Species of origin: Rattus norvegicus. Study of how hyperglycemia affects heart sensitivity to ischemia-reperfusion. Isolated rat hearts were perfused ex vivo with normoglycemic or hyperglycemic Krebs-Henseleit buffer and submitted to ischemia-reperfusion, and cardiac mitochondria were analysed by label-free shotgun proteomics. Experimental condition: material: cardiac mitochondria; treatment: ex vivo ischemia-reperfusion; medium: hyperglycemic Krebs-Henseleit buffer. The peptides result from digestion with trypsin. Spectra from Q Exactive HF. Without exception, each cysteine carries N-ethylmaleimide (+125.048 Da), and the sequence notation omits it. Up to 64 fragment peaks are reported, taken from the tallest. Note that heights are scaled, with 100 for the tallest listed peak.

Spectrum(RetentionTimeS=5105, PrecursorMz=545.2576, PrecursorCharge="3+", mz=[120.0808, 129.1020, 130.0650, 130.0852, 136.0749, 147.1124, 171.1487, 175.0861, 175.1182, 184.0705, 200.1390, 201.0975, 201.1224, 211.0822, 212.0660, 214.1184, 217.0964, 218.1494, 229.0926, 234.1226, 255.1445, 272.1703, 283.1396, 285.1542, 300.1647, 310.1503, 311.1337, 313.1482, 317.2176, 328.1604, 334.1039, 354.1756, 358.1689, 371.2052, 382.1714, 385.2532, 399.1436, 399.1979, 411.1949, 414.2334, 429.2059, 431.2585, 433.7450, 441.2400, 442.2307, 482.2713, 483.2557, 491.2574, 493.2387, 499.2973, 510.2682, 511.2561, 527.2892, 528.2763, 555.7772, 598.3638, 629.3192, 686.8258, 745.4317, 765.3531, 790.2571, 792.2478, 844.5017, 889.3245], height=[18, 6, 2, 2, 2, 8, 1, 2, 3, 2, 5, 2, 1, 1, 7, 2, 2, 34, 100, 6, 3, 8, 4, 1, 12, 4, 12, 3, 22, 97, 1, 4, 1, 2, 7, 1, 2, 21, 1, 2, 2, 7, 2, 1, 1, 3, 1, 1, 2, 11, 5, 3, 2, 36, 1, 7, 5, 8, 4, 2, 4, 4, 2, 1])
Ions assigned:
| m/z | ion |
|---|---|
| 175.1182 | y1 |
| 272.1703 | y2 |
| 385.2532 | y3 |
| 499.2973 | y4 |
| 598.3638 | y5 |
| 745.4317 | y6 |
| 844.5017 | y7 |
| 491.2574 | y8^2 |
| 555.7772 | y9^2 |
| 686.8258 | y11^2 |
| 790.2571 | b6 |
| 889.3245 | b7 |
| 255.1445 | y2-NH3 |
| 482.2713 | y4-NH3 |
| 234.1226 | a2 |
| 120.0808 | immonium F |
First choice: NFDFEDVFVNIPR with a sodium ion in place of a proton (+21.982 Da) (unlocalised) [leaning, 75%]